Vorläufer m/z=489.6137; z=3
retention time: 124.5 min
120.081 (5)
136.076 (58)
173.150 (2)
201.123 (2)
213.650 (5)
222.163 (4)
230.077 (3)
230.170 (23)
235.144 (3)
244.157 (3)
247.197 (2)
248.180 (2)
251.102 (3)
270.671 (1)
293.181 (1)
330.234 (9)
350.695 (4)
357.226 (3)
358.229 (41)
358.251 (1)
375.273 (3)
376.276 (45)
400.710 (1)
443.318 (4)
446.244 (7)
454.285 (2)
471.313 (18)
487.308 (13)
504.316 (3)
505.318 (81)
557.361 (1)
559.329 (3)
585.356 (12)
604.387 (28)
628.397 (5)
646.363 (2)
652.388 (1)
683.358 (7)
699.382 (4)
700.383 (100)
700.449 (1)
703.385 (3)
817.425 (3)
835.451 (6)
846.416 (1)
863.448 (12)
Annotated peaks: 376.28 is y1 +K[+229.1629], 505.32 is y2 +E, 604.39 is y3 +V, 358.23 is b1 +[+229.1629]-Q, 471.31 is b2 +I, 585.36 is b3 +N, 700.38 is b4 +D, 863.45 is b5 +Y, 487.31 is y2-H2O, 244.16 is y2-H2O++, 454.29 is b2-NH3, 683.36 is b4-NH3, 846.42 is b5-NH3, 330.23 is a1, 443.32 is a2, 557.36 is a3, 835.45 is a5, 230.08 is internal-ND, 136.08 is immonium Y, 230.17 is whole tag
Likeliest peptide: [+229.1629]-QINDYVEK[+229.1629] (0.99)
PTMs: a TMT 6/10/11-plex tag on the N-terminus and a TMT 6/10/11-plex tag on K8
Calculated mass: 1465.8182 Da
Error: +0.7 ppm
Intensity explained: 86%
Cleavages seen: 7 of 7
Protein match: Alpha-1-antitrypsin (SERPINA1, P01009)
Measured neutral mass: 1465.819 Da

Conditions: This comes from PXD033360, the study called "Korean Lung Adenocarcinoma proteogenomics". Species of origin: Homo sapiens. The sample: material: lung tissue; clinical group: never-smoker lung adenocarcinoma without EGFR or ALK alteration; extract: tryptic peptides, high-pH reversed-phase fraction, global proteome; fraction: 12. Digestion: trypsin. Instrument: Q Exactive (fragmentation by HCD).